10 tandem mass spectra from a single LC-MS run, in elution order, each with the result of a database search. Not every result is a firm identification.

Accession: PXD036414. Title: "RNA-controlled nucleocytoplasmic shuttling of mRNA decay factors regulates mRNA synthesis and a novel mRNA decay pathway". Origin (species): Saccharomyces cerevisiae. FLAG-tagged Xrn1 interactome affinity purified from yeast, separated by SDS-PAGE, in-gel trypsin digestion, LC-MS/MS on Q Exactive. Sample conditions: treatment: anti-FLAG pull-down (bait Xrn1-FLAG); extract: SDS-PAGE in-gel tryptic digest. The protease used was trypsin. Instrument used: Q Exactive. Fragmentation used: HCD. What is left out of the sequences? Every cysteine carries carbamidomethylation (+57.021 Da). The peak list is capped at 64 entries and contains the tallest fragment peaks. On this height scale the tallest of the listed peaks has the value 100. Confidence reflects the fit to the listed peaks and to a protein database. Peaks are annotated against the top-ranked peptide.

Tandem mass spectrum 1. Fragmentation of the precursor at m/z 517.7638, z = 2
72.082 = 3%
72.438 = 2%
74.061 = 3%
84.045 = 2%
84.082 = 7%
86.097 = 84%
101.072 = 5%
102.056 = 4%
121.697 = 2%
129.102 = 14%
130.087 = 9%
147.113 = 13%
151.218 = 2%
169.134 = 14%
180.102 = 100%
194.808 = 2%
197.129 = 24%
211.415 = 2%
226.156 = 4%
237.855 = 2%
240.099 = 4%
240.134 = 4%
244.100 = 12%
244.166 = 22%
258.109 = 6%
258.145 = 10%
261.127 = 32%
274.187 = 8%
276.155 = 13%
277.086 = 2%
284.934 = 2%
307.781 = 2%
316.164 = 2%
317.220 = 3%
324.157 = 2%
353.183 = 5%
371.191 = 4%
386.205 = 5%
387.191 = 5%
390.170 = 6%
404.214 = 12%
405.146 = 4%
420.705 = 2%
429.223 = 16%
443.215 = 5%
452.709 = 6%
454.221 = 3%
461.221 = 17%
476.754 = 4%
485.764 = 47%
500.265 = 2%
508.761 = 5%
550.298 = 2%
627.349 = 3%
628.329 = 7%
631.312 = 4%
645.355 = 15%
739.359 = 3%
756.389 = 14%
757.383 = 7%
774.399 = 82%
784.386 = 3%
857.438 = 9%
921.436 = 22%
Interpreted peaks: imm(E-H2O) at 84.045, imm(K-NH3) at 84.082, imm(L/I) at 86.097, imm(Q) at 101.072, imm(E) at 102.056, y1-H2O at 129.102, y1-NH3 at 130.087, y1 at 147.113, b2-CH4SO at 197.129, EQ-H2O internal at 240.099, EQ internal at 258.109, y2-H2O at 258.145, b2 at 261.127, y2 at 276.155, M[+15.9949]E internal at 277.086, EQL-H2O internal at 353.183, EQL internal at 371.191, y3-H2O at 386.205, y3-NH3 at 387.191, b3 at 390.170, y3 at 404.214, M[+15.9949]EQ internal at 405.146, y7-CH4SO²⁺ at 429.223, y7-NH3²⁺ at 452.709, y7²⁺ at 461.221, precursor-CH4SO²⁺ at 485.764, precursor-H2O²⁺ at 508.761, y5-H2O at 627.349, y5-NH3 at 628.329, b5 at 631.312, y5 at 645.355, y6-H2O at 756.389, y6 at 774.399, y7-CH4SO at 857.438, y7 at 921.436
ID: LM[+15.9949]EQLQEK
P(correct): 99%
Alternative assignments: none close
Chemical formula: C43H75N11O16S; Bonds covered: 6 of 7; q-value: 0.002; Source protein: 5'-3' exoribonuclease 1 (XRN1, P22147)

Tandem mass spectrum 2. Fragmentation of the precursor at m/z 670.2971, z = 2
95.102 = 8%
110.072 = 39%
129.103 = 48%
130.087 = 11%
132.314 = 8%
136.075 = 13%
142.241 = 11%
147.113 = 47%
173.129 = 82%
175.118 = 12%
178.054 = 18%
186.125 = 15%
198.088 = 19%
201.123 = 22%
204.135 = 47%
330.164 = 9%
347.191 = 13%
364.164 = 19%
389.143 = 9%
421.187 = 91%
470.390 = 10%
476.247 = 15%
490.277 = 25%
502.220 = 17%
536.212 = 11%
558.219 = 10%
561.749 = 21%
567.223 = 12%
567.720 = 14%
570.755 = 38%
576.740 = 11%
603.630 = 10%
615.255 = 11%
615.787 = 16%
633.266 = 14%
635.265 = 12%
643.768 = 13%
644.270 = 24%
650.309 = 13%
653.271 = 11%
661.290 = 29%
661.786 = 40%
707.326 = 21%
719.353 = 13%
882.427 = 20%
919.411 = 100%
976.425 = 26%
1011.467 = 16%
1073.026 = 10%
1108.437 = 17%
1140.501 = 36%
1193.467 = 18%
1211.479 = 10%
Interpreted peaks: y1-H2O at 129.103, y1-NH3 at 130.087, imm(Y) at 136.075, y1 at 147.113, y2-H2O at 186.125, y2 at 204.135, y3 at 364.164, y4 at 421.187, b4 at 490.277, y5 at 536.212, y6 at 633.266, b5 at 650.309, precursor-H2O²⁺ at 661.290, precursor-NH3²⁺ at 661.786, b6 at 707.326, b8 at 919.411, b9 at 976.425, b11 at 1193.467
ID: RYGICGPN[+0.9840]GCGK
P(correct): 99%
Alternative assignments: none close
Chemical formula: C54H86N18O18S2; Bonds covered: 8 of 11; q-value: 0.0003; Source protein: Elongation factor 3A (YEF3, P16521)

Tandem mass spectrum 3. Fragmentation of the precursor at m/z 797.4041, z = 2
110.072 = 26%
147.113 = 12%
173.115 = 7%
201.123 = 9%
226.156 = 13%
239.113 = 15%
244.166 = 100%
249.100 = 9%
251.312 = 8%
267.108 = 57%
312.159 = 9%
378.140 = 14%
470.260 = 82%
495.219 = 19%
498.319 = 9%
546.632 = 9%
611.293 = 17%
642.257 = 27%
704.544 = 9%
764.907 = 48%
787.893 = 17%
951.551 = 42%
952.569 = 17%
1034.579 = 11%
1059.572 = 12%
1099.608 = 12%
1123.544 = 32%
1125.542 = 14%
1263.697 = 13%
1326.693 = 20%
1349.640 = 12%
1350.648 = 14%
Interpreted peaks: imm(H) at 110.072, y1 at 147.113, y2-H2O at 226.156, a2 at 239.113, y2 at 244.166, b2-H2O at 249.100, b2 at 267.108, b3-H2O at 378.140, y4 at 470.260, b4 at 495.219, b5 at 642.257, precursor-CH4SO²⁺ at 764.907, precursor-H2O²⁺ at 787.893, y9 at 951.551, b10 at 1123.544, y12 at 1326.693, b12 at 1349.640, b12 M+1 at 1350.648
ID: HEEVM[+15.9949]PLTAVPEPK isolated at M+1
P(correct): 90%
Alternative assignments: none close
Chemical formula: C70H113N17O23S; Bonds covered: 6 of 13; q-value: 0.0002; Source protein: Ribosome biogenesis protein ERB1 (ERB1, Q04660)

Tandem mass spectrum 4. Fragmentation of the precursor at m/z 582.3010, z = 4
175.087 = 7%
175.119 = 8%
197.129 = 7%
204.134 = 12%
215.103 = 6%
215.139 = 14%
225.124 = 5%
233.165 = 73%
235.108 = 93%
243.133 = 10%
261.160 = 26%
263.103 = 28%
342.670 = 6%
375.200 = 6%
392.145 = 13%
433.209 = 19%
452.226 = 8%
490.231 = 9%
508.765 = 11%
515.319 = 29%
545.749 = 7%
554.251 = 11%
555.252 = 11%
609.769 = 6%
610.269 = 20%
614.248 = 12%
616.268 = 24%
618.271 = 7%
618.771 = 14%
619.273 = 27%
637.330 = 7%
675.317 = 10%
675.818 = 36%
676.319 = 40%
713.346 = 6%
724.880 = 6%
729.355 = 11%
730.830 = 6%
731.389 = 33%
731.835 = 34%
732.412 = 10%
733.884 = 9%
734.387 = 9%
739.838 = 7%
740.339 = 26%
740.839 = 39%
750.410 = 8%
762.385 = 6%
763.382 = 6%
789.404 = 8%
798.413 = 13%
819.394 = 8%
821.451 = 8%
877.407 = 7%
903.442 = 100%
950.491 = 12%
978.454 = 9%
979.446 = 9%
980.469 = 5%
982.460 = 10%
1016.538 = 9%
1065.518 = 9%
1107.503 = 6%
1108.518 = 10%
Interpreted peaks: none
ID: unidentified

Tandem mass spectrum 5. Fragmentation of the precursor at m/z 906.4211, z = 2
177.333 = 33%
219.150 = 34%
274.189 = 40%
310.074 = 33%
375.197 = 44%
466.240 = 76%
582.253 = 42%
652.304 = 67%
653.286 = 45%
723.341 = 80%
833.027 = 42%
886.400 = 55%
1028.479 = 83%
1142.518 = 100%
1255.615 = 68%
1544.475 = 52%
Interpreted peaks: y4 at 466.240, y6 at 652.304, b7-NH3 at 653.286, y7 at 723.341, y8 at 886.400, y10 at 1028.479, y11 at 1142.518, y12 at 1255.615
ID: AGNANELNAAYAADGYAR
P(correct): 90%
Alternative assignments: none close
Chemical formula: C76H114N24O28; Bonds covered: 7 of 17; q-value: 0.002

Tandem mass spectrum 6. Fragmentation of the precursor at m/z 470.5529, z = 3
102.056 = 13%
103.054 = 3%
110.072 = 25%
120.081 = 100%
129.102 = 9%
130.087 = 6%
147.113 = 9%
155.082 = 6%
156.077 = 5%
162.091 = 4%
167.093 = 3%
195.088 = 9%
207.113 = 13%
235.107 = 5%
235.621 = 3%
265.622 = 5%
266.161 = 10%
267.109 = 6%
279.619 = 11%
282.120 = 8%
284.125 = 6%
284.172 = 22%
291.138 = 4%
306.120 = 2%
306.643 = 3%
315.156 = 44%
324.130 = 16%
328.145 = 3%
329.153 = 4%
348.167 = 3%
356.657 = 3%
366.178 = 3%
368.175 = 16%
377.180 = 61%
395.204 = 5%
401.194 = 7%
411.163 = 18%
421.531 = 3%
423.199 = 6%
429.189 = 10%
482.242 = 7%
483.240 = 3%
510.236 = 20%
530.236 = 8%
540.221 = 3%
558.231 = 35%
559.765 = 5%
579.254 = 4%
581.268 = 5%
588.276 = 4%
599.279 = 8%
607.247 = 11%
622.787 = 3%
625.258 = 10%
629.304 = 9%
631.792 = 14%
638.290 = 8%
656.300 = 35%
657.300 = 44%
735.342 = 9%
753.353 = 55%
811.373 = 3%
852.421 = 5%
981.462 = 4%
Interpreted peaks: imm(E) at 102.056, imm(H) at 110.072, imm(F) at 120.081, y1-H2O at 129.102, y1-NH3 at 130.087, y1 at 147.113, PG internal at 155.082, GH-CO internal at 167.093, GH internal at 195.088, y3²⁺ at 207.113, b2 at 235.107, y4²⁺ at 235.621, y2-H2O at 266.161, HE internal at 267.109, b5²⁺ at 279.619, SGH internal at 282.120, PGE internal at 284.125, y2 at 284.172, y5-H2O²⁺ at 291.138, GHE-H2O internal at 306.120, GHE internal at 324.130, b6²⁺ at 329.153, HEV-H2O internal at 348.167, HEV internal at 366.178, y7-H2O²⁺ at 368.175, y7²⁺ at 377.180, y3-H2O at 395.204, a4 at 401.194, SGHE internal at 411.163, y12³⁺ at 421.531, GHEV internal at 423.199, b4 at 429.189, a5 at 530.236, b5-H2O at 540.221, b5 at 558.231, y10²⁺ at 559.765, y5-H2O at 581.268, y11²⁺ at 588.276, y5 at 599.279, PGEGEH internal at 607.247, y12-H2O²⁺ at 622.787, a6 at 629.304, y12²⁺ at 631.792, y6-H2O at 638.290, y6 at 656.300, b6 at 657.300, y7-H2O at 735.342, y7 at 753.353, b8 at 811.373, y8 at 852.421, y9 at 981.462
ID: FSGHEVPGEGEHK
P(correct): 99%
Alternative assignments: none close
Chemical formula: C61H88N18O21; Bonds covered: 12 of 12; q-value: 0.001; Source protein: 5'-3' exoribonuclease 1 (XRN1, P22147)

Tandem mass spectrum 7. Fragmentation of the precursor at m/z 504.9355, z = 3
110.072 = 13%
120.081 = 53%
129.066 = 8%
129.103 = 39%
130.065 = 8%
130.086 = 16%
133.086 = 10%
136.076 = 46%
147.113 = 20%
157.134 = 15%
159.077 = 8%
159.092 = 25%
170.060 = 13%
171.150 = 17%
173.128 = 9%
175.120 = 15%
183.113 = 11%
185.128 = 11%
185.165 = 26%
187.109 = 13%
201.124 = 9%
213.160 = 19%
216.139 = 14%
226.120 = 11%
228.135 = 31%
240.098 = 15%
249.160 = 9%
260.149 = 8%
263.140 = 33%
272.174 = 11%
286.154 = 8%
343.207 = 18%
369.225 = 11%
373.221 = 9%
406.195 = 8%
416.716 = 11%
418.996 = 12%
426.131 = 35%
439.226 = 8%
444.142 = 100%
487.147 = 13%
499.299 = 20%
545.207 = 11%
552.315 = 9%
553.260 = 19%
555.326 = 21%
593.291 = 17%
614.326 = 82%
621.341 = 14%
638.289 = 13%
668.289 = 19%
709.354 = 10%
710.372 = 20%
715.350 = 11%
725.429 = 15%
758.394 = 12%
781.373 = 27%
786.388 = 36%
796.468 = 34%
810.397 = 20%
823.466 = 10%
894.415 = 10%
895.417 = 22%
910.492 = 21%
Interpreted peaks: imm(F) at 120.081, imm(Y) at 136.076, y1 at 175.120, GVA internal at 228.135, y2 at 272.174, y3 at 343.207, y5 at 499.299, FYM[+31.9898]A internal at 545.207, b4 at 552.315, y6 at 614.326, b5 at 715.350, a6 at 758.394, b6 at 786.388
ID: KIFYM[+31.9898]AIDGVAPR
P(correct): 90%
Alternative assignments: none close
Chemical formula: C69H109N17O19S; Bonds covered: 8 of 12; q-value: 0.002; Source protein: 5'-3' exoribonuclease 1 (XRN1, P22147)

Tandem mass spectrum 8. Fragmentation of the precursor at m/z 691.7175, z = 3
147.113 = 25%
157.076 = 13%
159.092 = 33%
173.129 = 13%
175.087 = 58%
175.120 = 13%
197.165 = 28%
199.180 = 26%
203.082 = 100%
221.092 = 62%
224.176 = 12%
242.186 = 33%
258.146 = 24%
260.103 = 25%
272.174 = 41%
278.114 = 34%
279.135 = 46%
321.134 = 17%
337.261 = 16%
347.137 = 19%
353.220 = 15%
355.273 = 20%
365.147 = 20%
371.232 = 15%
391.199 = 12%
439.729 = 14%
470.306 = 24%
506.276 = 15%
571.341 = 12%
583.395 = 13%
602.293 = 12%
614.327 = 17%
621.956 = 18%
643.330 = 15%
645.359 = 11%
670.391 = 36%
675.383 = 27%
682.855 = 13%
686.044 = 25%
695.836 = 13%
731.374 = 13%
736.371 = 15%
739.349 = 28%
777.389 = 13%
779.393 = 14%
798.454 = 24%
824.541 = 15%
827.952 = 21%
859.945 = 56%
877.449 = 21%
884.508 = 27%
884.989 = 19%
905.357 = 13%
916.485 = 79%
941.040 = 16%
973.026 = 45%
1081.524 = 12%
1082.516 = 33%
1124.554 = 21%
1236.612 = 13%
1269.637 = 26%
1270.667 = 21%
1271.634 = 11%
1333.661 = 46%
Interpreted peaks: y1 at 147.113, imm(W) at 159.092, b2-H2O at 224.176, b2 at 242.186, y2-H2O at 258.146, b3-H2O at 337.261, b3 at 355.273, LIGS internal at 371.232, y5 at 645.359, precursor-NH3³⁺ at 686.044, y11²⁺ at 731.374, y12-NH3²⁺ at 779.393, y14²⁺ at 859.945, y15²⁺ at 916.485, y16²⁺ at 973.026, y9 at 1236.612, y10 at 1333.661
ID: KLIGSIKPWLM[+31.9898]EQLQEK
P(correct): 75%
Alternative assignments: KLIGSIKPW[+31.9898]LMEQLQEK - 10%
Localization is not certain.
Source protein: 5'-3' exoribonuclease 1 (XRN1, P22147)

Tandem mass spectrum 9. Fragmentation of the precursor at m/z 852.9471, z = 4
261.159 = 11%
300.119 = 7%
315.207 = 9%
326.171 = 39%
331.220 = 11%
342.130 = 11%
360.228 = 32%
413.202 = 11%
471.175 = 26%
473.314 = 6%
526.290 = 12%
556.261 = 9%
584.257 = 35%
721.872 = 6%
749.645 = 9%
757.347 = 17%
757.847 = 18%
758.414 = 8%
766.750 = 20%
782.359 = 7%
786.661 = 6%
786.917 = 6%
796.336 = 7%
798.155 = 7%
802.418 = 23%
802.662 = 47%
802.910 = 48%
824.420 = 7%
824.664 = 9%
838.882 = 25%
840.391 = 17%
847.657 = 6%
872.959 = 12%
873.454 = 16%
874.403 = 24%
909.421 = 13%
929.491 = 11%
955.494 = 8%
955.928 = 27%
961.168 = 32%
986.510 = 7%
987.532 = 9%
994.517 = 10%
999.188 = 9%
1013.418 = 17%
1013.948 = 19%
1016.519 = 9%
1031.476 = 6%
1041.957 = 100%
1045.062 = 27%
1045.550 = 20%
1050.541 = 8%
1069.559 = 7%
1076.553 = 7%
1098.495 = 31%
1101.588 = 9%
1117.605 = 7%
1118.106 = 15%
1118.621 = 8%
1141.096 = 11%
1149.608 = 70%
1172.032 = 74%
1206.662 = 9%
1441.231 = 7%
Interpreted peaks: b4 at 413.202, b5 at 526.290, y19³⁺ at 766.750, y13²⁺ at 824.420, y14²⁺ at 872.959, y14²⁺ M+1 at 873.454, y15²⁺ at 929.491, y24³⁺ at 961.168, y17²⁺ at 1050.541, y27³⁺ at 1069.559, y19-CH4SO²⁺ at 1117.605, y19-CH4SO²⁺ M+1 at 1118.106, y19-NH3²⁺ at 1141.096, y19²⁺ at 1149.608, y24²⁺ at 1441.231
ID: LSPDLPDEEIPTLELPKDLDM[+15.9949]KDHLEFLK isolated at M+2
P(correct): 80%
Alternative assignments: something unlisted - 20%

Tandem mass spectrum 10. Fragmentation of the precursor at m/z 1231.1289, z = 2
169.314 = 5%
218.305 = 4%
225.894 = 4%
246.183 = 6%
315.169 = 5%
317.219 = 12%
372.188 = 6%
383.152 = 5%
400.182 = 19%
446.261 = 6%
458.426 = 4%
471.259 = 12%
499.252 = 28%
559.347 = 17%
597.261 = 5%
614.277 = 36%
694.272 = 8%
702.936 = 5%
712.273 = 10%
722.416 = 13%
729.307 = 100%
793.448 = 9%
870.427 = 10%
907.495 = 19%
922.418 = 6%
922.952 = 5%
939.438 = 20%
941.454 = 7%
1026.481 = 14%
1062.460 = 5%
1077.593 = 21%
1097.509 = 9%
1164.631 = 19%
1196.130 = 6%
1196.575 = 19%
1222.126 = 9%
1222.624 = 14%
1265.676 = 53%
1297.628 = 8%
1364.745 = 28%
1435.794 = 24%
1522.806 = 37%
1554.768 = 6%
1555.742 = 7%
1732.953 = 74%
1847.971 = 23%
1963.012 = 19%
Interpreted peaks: y2 at 246.183, TNV internal at 315.169, y3 at 317.219, a4 at 372.188, b4-NH3 at 383.152, b4 at 400.182, y4 at 446.261, a5 at 471.259, b5 at 499.252, y5 at 559.347, b6-NH3 at 597.261, b6 at 614.277, b7-NH3 at 712.273, y6 at 722.416, b7 at 729.307, y7 at 793.448, y8 at 907.495, b9-NH3 at 922.418, b9 at 939.438, b10 at 1026.481, y10 at 1077.593, b11 at 1097.509, y11 at 1164.631, b12 at 1196.575, precursor-H2O²⁺ at 1222.126, precursor-NH3²⁺ at 1222.624, y12 at 1265.676, b13 at 1297.628, y13 at 1364.745, y14 at 1435.794, y15 at 1522.806, b16 at 1554.768, y17 at 1732.953, y18 at 1847.971, y19 at 1963.012
ID: PSTNVDDPLSAVTSGINAYLEAVK
P(correct): 99%
Alternative assignments: none close
Chemical formula: C107H173N27O39; Bonds covered: 17 of 23; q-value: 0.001; Source protein: Ribosomal RNA-processing protein 12 (RRP12, Q12754)